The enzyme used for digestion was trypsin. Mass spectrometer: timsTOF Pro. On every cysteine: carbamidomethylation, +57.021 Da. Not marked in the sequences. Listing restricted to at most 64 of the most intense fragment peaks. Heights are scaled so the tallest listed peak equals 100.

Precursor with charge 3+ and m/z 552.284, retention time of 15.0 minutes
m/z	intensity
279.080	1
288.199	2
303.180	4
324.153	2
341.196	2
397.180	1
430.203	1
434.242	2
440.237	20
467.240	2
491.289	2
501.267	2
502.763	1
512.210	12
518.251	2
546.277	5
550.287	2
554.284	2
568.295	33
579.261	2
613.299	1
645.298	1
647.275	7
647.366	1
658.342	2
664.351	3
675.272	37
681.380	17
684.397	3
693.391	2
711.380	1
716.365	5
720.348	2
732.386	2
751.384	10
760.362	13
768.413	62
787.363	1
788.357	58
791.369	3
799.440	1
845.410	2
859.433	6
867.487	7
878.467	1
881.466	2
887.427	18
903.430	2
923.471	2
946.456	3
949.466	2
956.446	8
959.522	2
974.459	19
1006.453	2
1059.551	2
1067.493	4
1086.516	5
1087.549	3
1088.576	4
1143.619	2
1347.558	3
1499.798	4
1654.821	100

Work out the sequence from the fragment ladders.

The neutral mass is 1653.830 Da for the 3+ precursor at m/z 552.284.

y series from the C-terminal end, starting value H2O + H+ (19.018):
y2 303.180: +284.162 = a gap that fits Q + R (order open)
y3 440.237: +137.057 = H
y4 568.295: +128.058 = Q
y5 681.380: +113.085 = L/I
y6 768.413: +87.033 = S
y7 867.487: +99.074 = V
y9 1143.619: +276.132 = a gap that fits L/I + Y (order open)
Spacing between the final y ion and MH+: 511.22 = a gap, not read here

Stepping through the b ions from the N-terminus, beginning from a proton (1.007):
b? 397.180: +396.173 = a gap, not read here
b? 512.210: +115.030 = D
b? 675.272: +163.062 = Y
b? 788.357: +113.085 = L/I
b? 887.427: +99.070 = V
b? 974.459: +87.032 = S
b? 1087.549: +113.090 = L/I

Partial sequence: [gap 396.173]DYLVSLQH[gap 284.162]. L stands for leucine or isoleucine, which have the same mass.

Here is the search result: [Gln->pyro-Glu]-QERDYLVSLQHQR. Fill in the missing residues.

396.173 = [Gln->pyro-Glu]-QER (calculated 396.176)
284.162 = QR (calculated 284.160)
The peptide's calculated mass is 1653.822 Da.

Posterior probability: 0.99
Peak labels: 303.180: y2 +QR, 440.237: y3 +H, 568.295: y4 +Q, 681.380: y5 +L, 341.196: y5++, 768.413: y6 +S, 867.487: y7 +V, 434.242: y7++, 1143.619: y9 +YL, 397.180: b3 +[Gln->pyro-Glu]-QER, 512.210: b4 +D, 675.272: b5 +Y, 788.357: b6 +L, 887.427: b7 +V, 974.459: b8 +S, 1087.549: b9 +L, 550.287: y4-H2O, 664.351: y5-NH3, 751.384: y6-NH3, 956.446: b8-H2O, 647.275: a5, 760.362: a6, 859.433: a7, 1059.551: a9, 546.277: parent-H2O+++, 1654.821: parent